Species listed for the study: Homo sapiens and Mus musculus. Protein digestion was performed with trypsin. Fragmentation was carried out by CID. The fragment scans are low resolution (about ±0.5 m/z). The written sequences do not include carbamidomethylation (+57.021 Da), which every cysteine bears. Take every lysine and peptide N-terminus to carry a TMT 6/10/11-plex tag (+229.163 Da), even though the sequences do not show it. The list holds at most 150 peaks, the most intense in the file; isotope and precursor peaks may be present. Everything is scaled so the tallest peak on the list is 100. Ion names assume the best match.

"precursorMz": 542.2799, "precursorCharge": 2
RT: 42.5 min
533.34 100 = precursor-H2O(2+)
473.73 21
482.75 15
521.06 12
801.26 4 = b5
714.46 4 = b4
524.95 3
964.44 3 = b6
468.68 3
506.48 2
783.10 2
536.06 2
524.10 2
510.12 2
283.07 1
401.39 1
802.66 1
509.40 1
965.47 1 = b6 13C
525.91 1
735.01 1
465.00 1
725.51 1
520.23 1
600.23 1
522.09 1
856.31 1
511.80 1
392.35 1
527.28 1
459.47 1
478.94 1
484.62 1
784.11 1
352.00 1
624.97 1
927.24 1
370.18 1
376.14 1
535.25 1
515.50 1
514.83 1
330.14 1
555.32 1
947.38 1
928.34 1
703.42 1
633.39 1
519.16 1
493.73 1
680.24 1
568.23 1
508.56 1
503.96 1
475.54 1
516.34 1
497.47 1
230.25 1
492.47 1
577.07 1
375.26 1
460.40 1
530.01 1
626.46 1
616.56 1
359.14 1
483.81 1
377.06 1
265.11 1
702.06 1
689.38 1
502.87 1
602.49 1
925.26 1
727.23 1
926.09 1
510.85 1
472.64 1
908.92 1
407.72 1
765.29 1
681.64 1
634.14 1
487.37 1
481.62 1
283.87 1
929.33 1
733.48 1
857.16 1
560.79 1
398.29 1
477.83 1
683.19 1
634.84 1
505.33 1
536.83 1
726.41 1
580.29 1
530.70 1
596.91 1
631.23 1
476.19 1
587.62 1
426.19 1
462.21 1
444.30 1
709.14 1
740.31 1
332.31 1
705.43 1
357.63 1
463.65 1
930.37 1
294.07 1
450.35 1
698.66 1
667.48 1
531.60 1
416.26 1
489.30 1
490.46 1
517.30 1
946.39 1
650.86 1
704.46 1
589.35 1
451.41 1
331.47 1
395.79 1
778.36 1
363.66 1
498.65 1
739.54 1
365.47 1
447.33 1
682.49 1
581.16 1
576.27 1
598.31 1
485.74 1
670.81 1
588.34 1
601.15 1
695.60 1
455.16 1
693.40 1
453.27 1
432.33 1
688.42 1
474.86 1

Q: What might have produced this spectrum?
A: EQLNSYT
Estimated probability: 0.95
Next best: none close

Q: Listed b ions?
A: b4, b5 and b6.

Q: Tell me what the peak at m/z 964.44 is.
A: m/z 964.44 = b6; the first 6 residues (EQLNSY), charge 1+.

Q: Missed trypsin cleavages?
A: Zero missed sites.

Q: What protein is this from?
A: Neuronal membrane glycoprotein M6-b (Gpm6b, P35803, Mus musculus), residues 322 to 328; number of other genes with the same peptide: 1.